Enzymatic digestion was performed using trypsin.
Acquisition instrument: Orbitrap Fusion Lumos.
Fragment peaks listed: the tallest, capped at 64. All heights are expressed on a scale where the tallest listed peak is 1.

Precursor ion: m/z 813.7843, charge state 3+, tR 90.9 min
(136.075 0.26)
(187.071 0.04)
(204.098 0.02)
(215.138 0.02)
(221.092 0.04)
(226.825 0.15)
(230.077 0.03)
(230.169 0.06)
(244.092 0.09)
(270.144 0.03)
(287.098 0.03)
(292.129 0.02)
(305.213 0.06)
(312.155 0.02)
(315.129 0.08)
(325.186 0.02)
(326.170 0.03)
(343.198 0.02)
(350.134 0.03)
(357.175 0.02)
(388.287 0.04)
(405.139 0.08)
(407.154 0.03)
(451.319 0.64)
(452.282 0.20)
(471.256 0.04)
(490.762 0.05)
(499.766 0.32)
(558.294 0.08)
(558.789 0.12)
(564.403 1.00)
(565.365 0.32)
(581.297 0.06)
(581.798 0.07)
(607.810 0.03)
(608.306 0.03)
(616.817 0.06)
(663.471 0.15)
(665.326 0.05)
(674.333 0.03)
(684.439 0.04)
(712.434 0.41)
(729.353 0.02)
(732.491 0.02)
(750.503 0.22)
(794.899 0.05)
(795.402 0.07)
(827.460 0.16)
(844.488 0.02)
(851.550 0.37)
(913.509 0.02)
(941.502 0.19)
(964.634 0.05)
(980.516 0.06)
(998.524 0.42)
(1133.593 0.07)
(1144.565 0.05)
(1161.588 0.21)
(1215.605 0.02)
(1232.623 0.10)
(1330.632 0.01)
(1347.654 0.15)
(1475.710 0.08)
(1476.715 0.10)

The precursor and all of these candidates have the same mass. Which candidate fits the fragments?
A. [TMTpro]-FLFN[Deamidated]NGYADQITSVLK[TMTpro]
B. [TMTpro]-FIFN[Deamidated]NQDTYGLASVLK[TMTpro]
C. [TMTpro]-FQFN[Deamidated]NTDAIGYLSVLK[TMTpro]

[TMTpro]-FLFN[Deamidated]NGYADQITSVLK[TMTpro], choice A.

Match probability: 0.90
Alternative assignments: [TMTpro]-FLFNN[Deamidated]GYADQITSVLK[TMTpro] - 0.05
Ion assignments (best match): {"136.08": "imm Y", "187.07": "internal AD", "215.14": "internal IT", "221.09": "internal GY", "230.08": "internal N[Deamidated]N", "244.09": "internal DQ", "287.10": "internal N[Deamidated]NG", "292.13": "internal GYA", "305.21": "intact tag", "315.13": "internal ADQ", "325.19": "internal QIT-H2O", "343.20": "internal QIT", "350.13": "internal YAD", "357.18": "internal DQI", "407.15": "internal GYAD", "451.32": "y1", "452.28": "b1", "564.40": "y2", "565.37": "b2", "663.47": "y3", "684.44": "a3", "712.43": "b3", "732.49": "y4-H2O", "750.50": "y4", "827.46": "b4", "851.55": "y5", "913.51": "a5", "941.50": "b5", "964.63": "y6", "980.52": "b6-H2O", "998.52": "b6", "1133.59": "a7", "1144.57": "b7-NH3", "1161.59": "b7", "1215.61": "b8-NH3", "1232.62": "b8", "1330.63": "b9-NH3", "1347.65": "b9", "1475.71": "b10", "1476.72": "b10 isotope"}